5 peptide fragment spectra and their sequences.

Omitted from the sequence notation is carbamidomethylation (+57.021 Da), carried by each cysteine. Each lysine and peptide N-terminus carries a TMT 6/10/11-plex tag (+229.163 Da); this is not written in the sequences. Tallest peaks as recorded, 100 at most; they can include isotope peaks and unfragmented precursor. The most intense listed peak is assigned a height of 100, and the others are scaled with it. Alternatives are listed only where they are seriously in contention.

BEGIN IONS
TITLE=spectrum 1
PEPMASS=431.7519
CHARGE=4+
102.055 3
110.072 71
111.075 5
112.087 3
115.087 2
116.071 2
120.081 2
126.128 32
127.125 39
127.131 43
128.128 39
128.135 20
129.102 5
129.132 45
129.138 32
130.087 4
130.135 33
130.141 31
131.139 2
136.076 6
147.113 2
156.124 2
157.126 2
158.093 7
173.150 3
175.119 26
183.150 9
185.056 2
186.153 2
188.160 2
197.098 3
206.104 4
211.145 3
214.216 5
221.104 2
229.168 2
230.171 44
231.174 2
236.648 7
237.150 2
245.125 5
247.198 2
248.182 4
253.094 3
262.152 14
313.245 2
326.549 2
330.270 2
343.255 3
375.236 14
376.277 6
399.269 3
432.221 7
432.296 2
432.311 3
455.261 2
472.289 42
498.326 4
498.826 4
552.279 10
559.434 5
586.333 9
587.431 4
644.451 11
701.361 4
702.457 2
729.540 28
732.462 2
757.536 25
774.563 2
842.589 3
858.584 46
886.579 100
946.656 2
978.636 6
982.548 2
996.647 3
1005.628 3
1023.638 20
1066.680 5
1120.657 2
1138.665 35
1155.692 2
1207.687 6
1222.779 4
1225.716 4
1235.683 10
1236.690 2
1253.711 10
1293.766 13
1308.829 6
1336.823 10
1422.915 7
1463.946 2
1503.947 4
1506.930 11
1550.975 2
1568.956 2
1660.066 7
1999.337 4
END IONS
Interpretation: KGIEHDNPISR
Probability: 99%
Monoisotopic mass: 1722.9783 Da | Precursor error: +0.1 ppm | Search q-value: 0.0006 | From protein: Transformation/transcription domain-associated protein (TRRAP, Q9Y4A5)
Interpreted peaks: 102.06 -> Imm-E, 110.07 -> Imm-H, 111.08 -> Imm-H+i, 112.09 -> Imm-R-NH3, 126.13 -> tag reporter, 127.13 -> tag reporter, 127.13 -> tag reporter, 128.13 -> tag reporter, 128.14 -> tag reporter, 129.13 -> tag reporter, 129.14 -> tag reporter, 130.14 -> tag reporter, 130.14 -> tag reporter, 131.14 -> tag reporter, 158.09 -> y1-NH3, 175.12 -> y1, 183.15 -> PI-CO internal, 211.15 -> PI internal, 230.17 -> tag ion, 231.17 -> tag ion+i, 236.65 -> y4^2, 237.15 -> y4^2+i, 245.13 -> y2-NH3, 253.09 -> HD internal, 262.15 -> y2, 375.24 -> y3, 455.26 -> y4-NH3, 472.29 -> y4, 559.43 -> a1, 586.33 -> y5, 587.43 -> b1, 644.45 -> b2, 701.36 -> y6, 729.54 -> a3, 757.54 -> b3, 858.58 -> a4, 886.58 -> b4, 1005.63 -> b5-H2O, 1023.64 -> b5, 1120.66 -> b6-H2O, 1138.67 -> b6, 1235.68 -> b7-NH3, 1236.69 -> b7-NH3+i

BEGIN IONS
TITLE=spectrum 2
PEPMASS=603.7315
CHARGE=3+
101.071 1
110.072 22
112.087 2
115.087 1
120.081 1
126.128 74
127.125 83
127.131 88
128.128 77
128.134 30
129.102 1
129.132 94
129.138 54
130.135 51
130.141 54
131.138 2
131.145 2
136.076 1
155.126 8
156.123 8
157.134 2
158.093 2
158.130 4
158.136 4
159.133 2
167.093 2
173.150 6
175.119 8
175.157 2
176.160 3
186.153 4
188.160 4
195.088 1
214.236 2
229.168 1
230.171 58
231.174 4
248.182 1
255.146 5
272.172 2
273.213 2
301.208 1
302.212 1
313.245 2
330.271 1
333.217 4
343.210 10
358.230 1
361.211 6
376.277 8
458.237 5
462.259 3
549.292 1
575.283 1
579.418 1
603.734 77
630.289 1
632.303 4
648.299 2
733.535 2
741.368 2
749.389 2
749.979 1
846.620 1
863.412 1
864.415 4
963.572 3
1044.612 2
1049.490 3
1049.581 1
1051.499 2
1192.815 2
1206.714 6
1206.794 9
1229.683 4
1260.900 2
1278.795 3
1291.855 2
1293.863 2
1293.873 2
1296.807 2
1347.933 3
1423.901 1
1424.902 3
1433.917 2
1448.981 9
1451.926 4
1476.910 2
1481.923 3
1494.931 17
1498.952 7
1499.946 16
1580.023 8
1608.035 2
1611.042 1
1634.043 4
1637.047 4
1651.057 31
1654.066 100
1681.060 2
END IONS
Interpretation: MTSGKIKK
Probability: 90%
Monoisotopic mass: 1808.1729 Da | Precursor error: -0.1 ppm | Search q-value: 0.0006 | From protein: Protein disulfide-isomerase A3 (PDIA3, P30101)
Interpreted peaks: 126.13 -> tag reporter, 127.13 -> tag reporter, 127.13 -> tag reporter, 128.13 -> tag reporter, 128.13 -> tag reporter, 129.13 -> tag reporter, 129.14 -> tag reporter, 130.14 -> tag reporter, 130.14 -> tag reporter, 131.14 -> tag reporter, 131.15 -> tag reporter, 230.17 -> tag ion, 231.17 -> tag ion+i, 333.22 -> a1, 361.21 -> b1, 376.28 -> y1, 462.26 -> b2, 549.29 -> b3, 603.73 -> precursor^3, 733.54 -> y2, 846.62 -> y3, 963.57 -> b5, 1260.90 -> y5, 1347.93 -> y6, 1433.92 -> b7, 1448.98 -> y7

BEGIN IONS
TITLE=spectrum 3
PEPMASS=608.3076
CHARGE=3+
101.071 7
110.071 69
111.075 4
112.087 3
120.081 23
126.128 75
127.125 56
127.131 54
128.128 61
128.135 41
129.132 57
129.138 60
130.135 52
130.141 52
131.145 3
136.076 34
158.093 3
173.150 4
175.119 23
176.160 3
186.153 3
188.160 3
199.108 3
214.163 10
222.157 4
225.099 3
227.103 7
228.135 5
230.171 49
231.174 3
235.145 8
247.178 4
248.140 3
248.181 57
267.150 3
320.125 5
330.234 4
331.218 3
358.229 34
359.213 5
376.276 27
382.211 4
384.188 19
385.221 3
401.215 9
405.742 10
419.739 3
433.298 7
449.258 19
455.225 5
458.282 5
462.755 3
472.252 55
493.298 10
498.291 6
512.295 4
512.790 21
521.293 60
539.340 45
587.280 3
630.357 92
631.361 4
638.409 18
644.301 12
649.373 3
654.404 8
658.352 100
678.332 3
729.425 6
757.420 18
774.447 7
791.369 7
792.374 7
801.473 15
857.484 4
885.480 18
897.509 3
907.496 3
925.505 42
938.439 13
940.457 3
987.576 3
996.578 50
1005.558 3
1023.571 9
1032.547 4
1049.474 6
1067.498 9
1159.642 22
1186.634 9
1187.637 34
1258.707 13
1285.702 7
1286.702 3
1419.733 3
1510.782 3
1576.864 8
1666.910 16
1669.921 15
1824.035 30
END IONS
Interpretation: QYHVQFFGDAPER
Probability: 99%
Monoisotopic mass: 1821.9001 Da | Precursor error: +0.5 ppm | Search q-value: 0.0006 | From protein: Histone-lysine N-methyltransferase NSD2 (NSD2, O96028)
Interpreted peaks: 101.07 -> Imm-Q, 110.07 -> Imm-H, 111.08 -> Imm-H+i, 112.09 -> Imm-R-NH3, 120.08 -> Imm-F, 126.13 -> tag reporter, 127.13 -> tag reporter, 127.13 -> tag reporter, 128.13 -> tag reporter, 128.14 -> tag reporter, 129.13 -> tag reporter, 129.14 -> tag reporter, 130.14 -> tag reporter, 130.14 -> tag reporter, 131.15 -> tag reporter, 136.08 -> Imm-Y, 158.09 -> y1-NH3, 175.12 -> y1, 199.11 -> PE-CO internal, 227.10 -> PE internal, 228.14 -> VQ internal, 230.17 -> tag ion, 231.17 -> tag ion+i, 320.13 -> FGD internal, 330.23 -> a1, 358.23 -> b1, 384.19 -> y3-NH3, 401.22 -> y3, 455.23 -> y4-NH3, 472.25 -> y4, 493.30 -> a2, 521.29 -> b2, 587.28 -> y5, 630.36 -> a3, 631.36 -> a3+i, 644.30 -> y6, 658.35 -> b3, 729.43 -> a4, 757.42 -> b4, 791.37 -> y7, 792.37 -> y7+i, 857.48 -> a5, 885.48 -> b5, 938.44 -> y8, 1032.55 -> b6, 1049.47 -> y9-NH3

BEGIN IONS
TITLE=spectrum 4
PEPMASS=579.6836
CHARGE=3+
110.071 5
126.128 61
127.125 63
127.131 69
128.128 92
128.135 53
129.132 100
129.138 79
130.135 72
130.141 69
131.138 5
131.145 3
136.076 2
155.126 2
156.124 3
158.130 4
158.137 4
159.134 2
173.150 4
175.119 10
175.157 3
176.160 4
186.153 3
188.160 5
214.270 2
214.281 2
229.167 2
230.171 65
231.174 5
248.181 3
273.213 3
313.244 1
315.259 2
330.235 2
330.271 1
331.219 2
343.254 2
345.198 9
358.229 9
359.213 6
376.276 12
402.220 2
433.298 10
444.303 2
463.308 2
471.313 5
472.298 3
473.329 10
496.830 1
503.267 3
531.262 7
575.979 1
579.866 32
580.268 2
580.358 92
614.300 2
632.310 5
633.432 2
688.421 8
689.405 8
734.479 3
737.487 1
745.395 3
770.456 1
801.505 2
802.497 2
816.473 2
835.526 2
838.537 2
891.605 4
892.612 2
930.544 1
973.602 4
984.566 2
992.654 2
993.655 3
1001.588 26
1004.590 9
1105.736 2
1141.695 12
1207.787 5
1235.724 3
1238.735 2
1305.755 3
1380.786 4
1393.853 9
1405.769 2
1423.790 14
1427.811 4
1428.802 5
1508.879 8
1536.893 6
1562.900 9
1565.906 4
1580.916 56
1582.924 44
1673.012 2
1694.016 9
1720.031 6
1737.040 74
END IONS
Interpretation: DGETLTTKGK
Probability: 90%
Monoisotopic mass: 1736.0288 Da | Precursor error: +0.1 ppm | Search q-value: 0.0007 | From protein: Adrenodoxin, mitochondrial (FDX1, P10109)
Interpreted peaks: 126.13 -> tag reporter, 127.13 -> tag reporter, 127.13 -> tag reporter, 128.13 -> tag reporter, 128.14 -> tag reporter, 129.13 -> tag reporter, 129.14 -> tag reporter, 130.14 -> tag reporter, 130.14 -> tag reporter, 131.14 -> tag reporter, 131.15 -> tag reporter, 230.17 -> tag ion, 231.17 -> tag ion+i, 345.20 -> b1, 376.28 -> y1, 402.22 -> b2, 433.30 -> y2, 496.83 -> y5^2, 503.27 -> a3, 531.26 -> b3, 614.30 -> b4-H2O, 632.31 -> b4, 688.42 -> y9-NH3^2, 745.40 -> b5, 891.61 -> y4, 892.61 -> y4+i, 992.65 -> y5, 1105.74 -> y6, 1737.04 -> precursor

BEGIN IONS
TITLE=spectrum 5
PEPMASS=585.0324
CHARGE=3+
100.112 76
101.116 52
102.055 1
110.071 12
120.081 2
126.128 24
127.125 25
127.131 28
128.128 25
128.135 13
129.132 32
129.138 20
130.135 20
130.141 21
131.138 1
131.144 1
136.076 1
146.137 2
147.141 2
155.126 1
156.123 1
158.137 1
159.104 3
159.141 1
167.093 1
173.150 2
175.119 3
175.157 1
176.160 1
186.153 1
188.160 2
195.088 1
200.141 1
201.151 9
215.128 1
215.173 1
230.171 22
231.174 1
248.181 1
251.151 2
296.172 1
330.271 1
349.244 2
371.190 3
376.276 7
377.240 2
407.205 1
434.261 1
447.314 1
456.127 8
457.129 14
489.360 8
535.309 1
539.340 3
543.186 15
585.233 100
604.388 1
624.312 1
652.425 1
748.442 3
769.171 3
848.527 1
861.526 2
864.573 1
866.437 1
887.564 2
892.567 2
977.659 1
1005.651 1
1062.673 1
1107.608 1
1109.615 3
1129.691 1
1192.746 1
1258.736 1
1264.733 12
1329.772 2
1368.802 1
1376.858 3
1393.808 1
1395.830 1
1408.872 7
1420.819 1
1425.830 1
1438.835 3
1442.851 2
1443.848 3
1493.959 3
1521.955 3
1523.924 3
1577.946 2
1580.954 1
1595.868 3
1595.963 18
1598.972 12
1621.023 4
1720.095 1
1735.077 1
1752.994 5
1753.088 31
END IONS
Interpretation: FGTKLGSDIK
Probability: 90%
Monoisotopic mass: 1752.0754 Da | Precursor error: -0.0 ppm | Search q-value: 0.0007 | From protein: 3-ketoacyl-CoA thiolase, mitochondrial (ACAA2, P42765)
Interpreted peaks: 120.08 -> Imm-F, 126.13 -> tag reporter, 127.13 -> tag reporter, 127.13 -> tag reporter, 128.13 -> tag reporter, 128.14 -> tag reporter, 129.13 -> tag reporter, 129.14 -> tag reporter, 130.14 -> tag reporter, 130.14 -> tag reporter, 131.14 -> tag reporter, 131.14 -> tag reporter, 230.17 -> tag ion, 231.17 -> tag ion+i, 349.24 -> a1, 376.28 -> y1, 377.24 -> b1, 434.26 -> b2, 489.36 -> y2, 535.31 -> b3, 604.39 -> y3, 748.44 -> y5, 861.53 -> y6, 864.57 -> a4, 892.57 -> b4, 977.66 -> a5, 1005.65 -> b5, 1062.67 -> b6, 1264.73 -> b8, 1376.86 -> y9, 1753.09 -> precursor

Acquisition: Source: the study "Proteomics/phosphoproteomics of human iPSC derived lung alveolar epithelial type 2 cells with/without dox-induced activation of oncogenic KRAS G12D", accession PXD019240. Species: Homo sapiens. Digestion: trypsin. MS instrument: Q Exactive HF-X. Where isotope peaks gave a fragment's charge, it was converted to its singly charged m/z.